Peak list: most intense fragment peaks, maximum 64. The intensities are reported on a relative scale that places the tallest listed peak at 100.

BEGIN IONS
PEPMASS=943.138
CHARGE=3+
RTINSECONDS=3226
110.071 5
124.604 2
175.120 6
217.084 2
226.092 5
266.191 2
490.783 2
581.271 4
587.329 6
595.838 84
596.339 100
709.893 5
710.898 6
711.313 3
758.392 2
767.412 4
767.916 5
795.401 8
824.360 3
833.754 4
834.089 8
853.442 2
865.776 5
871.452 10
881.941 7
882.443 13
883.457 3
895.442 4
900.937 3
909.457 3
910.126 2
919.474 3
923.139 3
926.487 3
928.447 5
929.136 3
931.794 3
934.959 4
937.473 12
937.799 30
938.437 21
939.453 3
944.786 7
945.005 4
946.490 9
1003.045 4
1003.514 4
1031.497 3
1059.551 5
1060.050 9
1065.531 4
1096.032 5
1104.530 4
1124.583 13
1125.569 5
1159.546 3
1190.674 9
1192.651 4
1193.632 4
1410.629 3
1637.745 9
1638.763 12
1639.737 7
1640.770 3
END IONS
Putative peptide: TDLNHENLKGGDDLDPNYVLSSRVR, strong
Calculated mass: 2826.3896 Da
Matched intensity: 56%
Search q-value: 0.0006
Source protein: Creatine kinase M-type (CKM, A0A6J0T6F6)
Protein's organism: Pogona vitticeps
Precursor neutral mass: 2826.392 Da
Stretches of unproven order: L3-H5, L8-K9, G11-D12, L14-D15, P16-V24
Ions assigned: immonium H = 110.071, y1+ = 175.120, b2+ = 217.084, b5+ = 581.271, y5-NH3+ = 587.329, y10++ = 595.838, y10++ iso1 = 596.339, y12++ = 709.893, y13-H2O++ = 758.392, y13++ = 767.412, y13++ iso1 = 767.916, b7+ = 824.360, y15++ = 853.442, y16++ = 881.941, y16++ iso1 = 882.443, y24+++ = 909.457, precursor-NH3+++ = 937.473, y19++ = 1059.551, y19++ iso1 = 1060.050, b9+ = 1065.531, b10-H2O+ = 1104.530, y10+ = 1190.674, b15+ = 1637.745

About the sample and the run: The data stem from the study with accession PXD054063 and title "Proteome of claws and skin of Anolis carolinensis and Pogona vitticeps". The study's record names Anolis carolinensis and Pogona vitticeps. The sample: material: back skin. The enzyme used for digestion was trypsin. Tandem mass spectra were obtained on Orbitrap Exploris 480 by means of HCD fragmentation.